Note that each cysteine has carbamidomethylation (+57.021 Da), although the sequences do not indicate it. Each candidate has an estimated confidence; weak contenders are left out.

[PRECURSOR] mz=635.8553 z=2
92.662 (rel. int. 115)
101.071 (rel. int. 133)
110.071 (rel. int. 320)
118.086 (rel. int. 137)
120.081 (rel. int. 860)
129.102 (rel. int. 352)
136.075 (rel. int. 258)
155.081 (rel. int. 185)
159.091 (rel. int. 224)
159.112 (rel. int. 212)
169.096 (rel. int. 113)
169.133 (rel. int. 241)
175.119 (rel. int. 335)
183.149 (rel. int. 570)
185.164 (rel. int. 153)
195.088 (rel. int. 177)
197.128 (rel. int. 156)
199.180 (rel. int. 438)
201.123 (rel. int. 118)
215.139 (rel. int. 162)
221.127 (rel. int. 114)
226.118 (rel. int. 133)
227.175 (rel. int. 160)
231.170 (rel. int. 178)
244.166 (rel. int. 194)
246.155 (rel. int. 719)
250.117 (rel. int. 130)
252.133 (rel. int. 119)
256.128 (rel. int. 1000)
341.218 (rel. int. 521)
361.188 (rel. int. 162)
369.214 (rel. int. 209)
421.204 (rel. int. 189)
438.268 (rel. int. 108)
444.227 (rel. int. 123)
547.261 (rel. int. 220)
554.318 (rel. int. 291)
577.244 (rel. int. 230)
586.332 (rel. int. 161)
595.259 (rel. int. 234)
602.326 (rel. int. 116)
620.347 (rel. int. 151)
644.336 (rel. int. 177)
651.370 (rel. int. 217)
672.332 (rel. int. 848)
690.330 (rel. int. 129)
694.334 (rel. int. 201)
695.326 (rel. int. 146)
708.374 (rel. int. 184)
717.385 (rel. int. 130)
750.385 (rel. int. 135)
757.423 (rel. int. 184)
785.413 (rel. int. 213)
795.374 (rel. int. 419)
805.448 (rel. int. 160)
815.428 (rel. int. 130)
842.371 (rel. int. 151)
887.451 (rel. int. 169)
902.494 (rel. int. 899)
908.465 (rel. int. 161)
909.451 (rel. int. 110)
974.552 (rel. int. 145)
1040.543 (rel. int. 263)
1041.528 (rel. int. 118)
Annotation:
- y1, 118.086
- y2, 231.170
- int PPG, 252.133
- b3, 256.128
- a4, 341.218
- b4, 369.214
- int PPPE, 421.204
- y5, 554.318
- b7-H2O, 602.326
- b7, 620.347
- y6, 651.370
- b8, 717.385
- y8, 805.448
- y9, 902.494
- b11, 1040.543
Sequence: TGPLPPGPPPEIV, 99%
Mods: none
Explained intensity: 29%
Bonds covered: 7 of 12
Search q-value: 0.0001
Protein: Prostaglandin reductase 1 (PTGR1, Q14914)
Position in protein: 248-260
Protein's organism: Homo sapiens
Cleavage: one end was not made by the enzyme
Residues whose order the peaks leave open: T1-P3, P6-G7, P9-E11

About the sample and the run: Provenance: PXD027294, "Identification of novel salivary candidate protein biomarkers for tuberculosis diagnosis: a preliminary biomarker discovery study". Sample origin: Homo sapiens. Cleaved with trypsin. MS2 spectra: HCD, acquired on Q Exactive.